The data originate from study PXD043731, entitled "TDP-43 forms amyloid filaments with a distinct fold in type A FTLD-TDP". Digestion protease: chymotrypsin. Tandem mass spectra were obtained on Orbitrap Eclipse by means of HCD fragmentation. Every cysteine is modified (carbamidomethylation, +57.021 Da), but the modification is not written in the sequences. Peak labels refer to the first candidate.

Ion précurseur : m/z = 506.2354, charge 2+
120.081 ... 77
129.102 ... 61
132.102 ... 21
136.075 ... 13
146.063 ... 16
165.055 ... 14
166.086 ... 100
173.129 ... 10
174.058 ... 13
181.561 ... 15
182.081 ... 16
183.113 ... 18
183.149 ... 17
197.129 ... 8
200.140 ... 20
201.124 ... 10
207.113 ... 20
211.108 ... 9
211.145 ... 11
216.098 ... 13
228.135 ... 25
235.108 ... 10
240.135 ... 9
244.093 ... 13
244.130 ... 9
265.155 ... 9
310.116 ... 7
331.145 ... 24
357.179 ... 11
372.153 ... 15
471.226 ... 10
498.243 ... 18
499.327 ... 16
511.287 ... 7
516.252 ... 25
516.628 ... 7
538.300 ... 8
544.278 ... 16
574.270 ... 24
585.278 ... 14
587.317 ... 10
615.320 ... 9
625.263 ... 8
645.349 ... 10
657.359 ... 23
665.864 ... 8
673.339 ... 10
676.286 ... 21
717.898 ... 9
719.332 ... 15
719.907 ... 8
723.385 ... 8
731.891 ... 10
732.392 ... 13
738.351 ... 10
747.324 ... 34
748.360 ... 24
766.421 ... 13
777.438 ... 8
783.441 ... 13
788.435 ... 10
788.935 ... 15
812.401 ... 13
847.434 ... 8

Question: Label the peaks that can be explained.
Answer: 166.09 -> y1, 265.16 -> y2, 723.39 -> y6, 174.06 -> b1, 516.25 -> b4, 676.29 -> b5, 747.32 -> b6, 498.24 -> b4-H2O, 146.06 -> a1, 331.15 -> internal VCA, 120.08 -> F immonium

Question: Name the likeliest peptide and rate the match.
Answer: (ac)-MDKVCAVF (99%)

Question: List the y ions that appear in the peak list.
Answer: y1, y2 and y6.

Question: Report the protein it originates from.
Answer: 3-oxoacyl-[acyl-carrier-protein] reductase (CBR4, Q8N4T8), residues 1 to 8.